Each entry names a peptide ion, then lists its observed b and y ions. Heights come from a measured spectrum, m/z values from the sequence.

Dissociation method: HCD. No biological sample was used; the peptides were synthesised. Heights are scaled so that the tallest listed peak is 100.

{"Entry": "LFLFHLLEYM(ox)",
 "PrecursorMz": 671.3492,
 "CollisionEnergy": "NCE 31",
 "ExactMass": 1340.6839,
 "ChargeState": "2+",
 "peaks": [[166.053, 100, "y1"], [261.160, 31, "b2"], [329.117, 64, "y2"], [374.244, 8, "b3"], [458.159, 2, "y3"], [521.312, 3, "b4"], [571.243, 3, "y4"], [658.371, 21, "b5"], [684.327, 2, "y5"], [771.455, 30, "b6"], [821.386, 5, "y6"], [884.539, 18, "b7"], [968.455, 6, "y7"], [1013.582, 28, "b8"], [1081.539, 13, "y8"], [1176.645, 8, "b9"], [1228.607, 4, "y9"]]}

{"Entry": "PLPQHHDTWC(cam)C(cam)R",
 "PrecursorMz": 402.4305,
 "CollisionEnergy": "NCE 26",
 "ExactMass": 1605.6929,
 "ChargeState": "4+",
 "peaks": [[168.078, 1, "y2++"], [175.119, 9, "y1"], [211.144, 24, "b2"], [248.094, 6, "y3++"], [275.805, 2, "b7+++"], [309.487, 3, "b8+++"], [335.150, 56, "y2"], [341.133, 2, "y4++"], [355.690, 2, "b6++"], [371.514, 4, "b9+++"], [413.204, 8, "b7++"], [463.728, 16, "b8++"], [466.193, 5, "y10+++"], [495.180, 100, "y3"], [517.700, 2, "y7++"], [556.767, 1, "b9++"], [573.314, 2, "b5"], [586.230, 1, "y8++"], [681.260, 9, "y4"], [782.307, 2, "y5"], [926.448, 1, "b8"]]}

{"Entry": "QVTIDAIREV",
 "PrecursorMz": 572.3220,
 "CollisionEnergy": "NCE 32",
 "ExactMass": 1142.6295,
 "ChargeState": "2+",
 "peaks": [[118.086, 2, "y1"], [228.134, 15, "b2"], [329.182, 7, "b3"], [403.230, 9, "y3"], [513.783, 6, "b9++"], [516.314, 9, "y4"], [587.351, 38, "y5"], [702.378, 80, "y6"], [815.462, 27, "y7"], [916.510, 100, "y8"], [1015.578, 6, "y9"]]}

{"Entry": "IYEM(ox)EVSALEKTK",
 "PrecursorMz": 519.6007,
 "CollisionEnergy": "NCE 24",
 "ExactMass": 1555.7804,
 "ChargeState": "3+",
 "peaks": [[147.113, 1, "y1"], [248.160, 2, "y2"], [277.155, 16, "b2"], [309.695, 2, "y5++"], [345.213, 2, "y6++"], [376.255, 3, "y3"], [388.729, 6, "y7++"], [406.197, 2, "b3"], [438.263, 2, "y8++"], [502.785, 2, "y9++"], [505.298, 7, "y4"], [553.233, 1, "b4"], [576.302, 13, "y10++"], [618.382, 8, "y5"], [640.824, 85, "y11++"], [682.275, 8, "b5"], [689.419, 6, "y6"], [722.355, 100, "y12++"], [776.451, 17, "y7"], [781.344, 2, "b6"], [875.520, 2, "y8"], [939.413, 2, "b8"], [1004.562, 2, "y9"]]}

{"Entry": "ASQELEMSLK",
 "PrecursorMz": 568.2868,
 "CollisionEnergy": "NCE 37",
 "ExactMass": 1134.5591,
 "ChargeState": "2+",
 "peaks": [[147.113, 63, "y1"], [159.076, 33, "b2"], [260.197, 44, "y2"], [287.135, 7, "b3"], [347.229, 91, "y3"], [360.702, 3, "y6++"], [416.178, 11, "b4"], [478.269, 100, "y4"], [529.262, 3, "b5"], [607.312, 86, "y5"], [720.396, 96, "y6"], [849.439, 89, "y7"], [977.497, 13, "y8"], [1064.529, 6, "y9"]]}

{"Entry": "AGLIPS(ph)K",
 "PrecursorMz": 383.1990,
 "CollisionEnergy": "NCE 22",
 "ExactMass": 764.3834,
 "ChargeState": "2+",
 "peaks": [[129.066, 30, "b2"], [147.113, 14, "y1"], [242.150, 100, "b3"], [262.628, 2, "y4++"], [314.111, 4, "y2"], [319.170, 6, "y5++"], [355.234, 25, "b4"], [411.164, 69, "y3"], [524.248, 43, "y4"], [637.332, 16, "y5"], [694.354, 27, "y6"]]}

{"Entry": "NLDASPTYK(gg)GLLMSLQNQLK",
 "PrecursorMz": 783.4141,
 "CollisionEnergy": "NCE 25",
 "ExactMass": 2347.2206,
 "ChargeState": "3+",
 "peaks": [[147.113, 4, "y1"], [228.134, 28, "b2"], [343.161, 10, "b3"], [414.198, 8, "b4"], [481.260, 6, "y8++"], [501.230, 11, "b5"], [502.298, 7, "y4"], [537.802, 4, "y9++"], [630.357, 9, "y5"], [637.822, 6, "b11++"], [694.364, 6, "b12++"], [743.441, 10, "y6"], [743.924, 6, "y12++"], [825.456, 4, "y13++"], [830.473, 27, "y7"], [924.506, 64, "y15++"], [961.514, 32, "y8"], [968.022, 38, "y16++"], [1003.541, 28, "y17++"], [1061.054, 100, "y18++"], [1074.598, 14, "y9"], [1244.703, 10, "y11"], [1274.638, 7, "b11"]]}

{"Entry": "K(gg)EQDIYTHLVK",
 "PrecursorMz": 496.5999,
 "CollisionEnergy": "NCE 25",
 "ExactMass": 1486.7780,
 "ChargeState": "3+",
 "peaks": [[147.113, 21, "y1"], [246.181, 12, "y2"], [248.666, 4, "y4++"], [299.190, 12, "y5++"], [308.140, 9, "b4++"], [359.265, 7, "y3"], [372.188, 9, "b2"], [380.721, 31, "y6++"], [437.263, 39, "y7++"], [494.777, 8, "y8++"], [500.246, 7, "b3"], [558.806, 17, "y9++"], [565.267, 15, "b8++"], [597.372, 64, "y5"], [615.273, 88, "b4"], [621.809, 16, "b9++"], [623.327, 10, "y10++"], [671.344, 33, "b10++"], [728.357, 57, "b5"], [760.435, 100, "y6"], [873.519, 7, "y7"], [891.421, 7, "b6"], [988.546, 8, "y8"]]}